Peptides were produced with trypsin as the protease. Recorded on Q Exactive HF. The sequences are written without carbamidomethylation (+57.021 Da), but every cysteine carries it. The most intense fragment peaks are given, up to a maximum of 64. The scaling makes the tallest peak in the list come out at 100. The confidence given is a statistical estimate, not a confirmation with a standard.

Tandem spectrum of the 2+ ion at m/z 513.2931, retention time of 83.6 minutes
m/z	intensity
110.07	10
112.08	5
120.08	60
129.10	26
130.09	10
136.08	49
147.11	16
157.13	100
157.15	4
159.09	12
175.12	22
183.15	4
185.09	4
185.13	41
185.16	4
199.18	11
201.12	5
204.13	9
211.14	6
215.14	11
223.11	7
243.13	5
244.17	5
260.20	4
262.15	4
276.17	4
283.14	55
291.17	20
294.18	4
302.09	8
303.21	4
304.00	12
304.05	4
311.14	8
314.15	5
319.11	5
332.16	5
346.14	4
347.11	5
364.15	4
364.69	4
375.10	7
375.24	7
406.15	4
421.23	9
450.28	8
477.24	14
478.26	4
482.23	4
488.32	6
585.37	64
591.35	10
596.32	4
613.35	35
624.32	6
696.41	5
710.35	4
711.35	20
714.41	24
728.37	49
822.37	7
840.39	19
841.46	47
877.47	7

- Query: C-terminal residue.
  R, that is, arginine.

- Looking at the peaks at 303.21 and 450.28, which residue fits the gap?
  Peak-to-peak difference 147.07; matches phenylalanine (F), residue mass 147.07.

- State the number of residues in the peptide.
  The peptide is 8 residues long.

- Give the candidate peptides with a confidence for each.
  ALLDYFKR (0.99)

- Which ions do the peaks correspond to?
  175.12 y1+ +R | 303.21 y2+ +K | 450.28 y3+ +F | 613.35 y4+ +Y | 728.37 y5+ +D | 364.69 y5++ | 841.46 y6+ +L | 421.23 y6++ | 185.13 b2+ +AL | 596.32 y4-NH3+ | 710.35 y5-H2O+ | 711.35 y5-NH3+ | 157.13 a2+ | 276.17 internal FK | 283.14 internal YF-CO | 311.14 internal YF | 120.08 F immonium | 136.08 Y immonium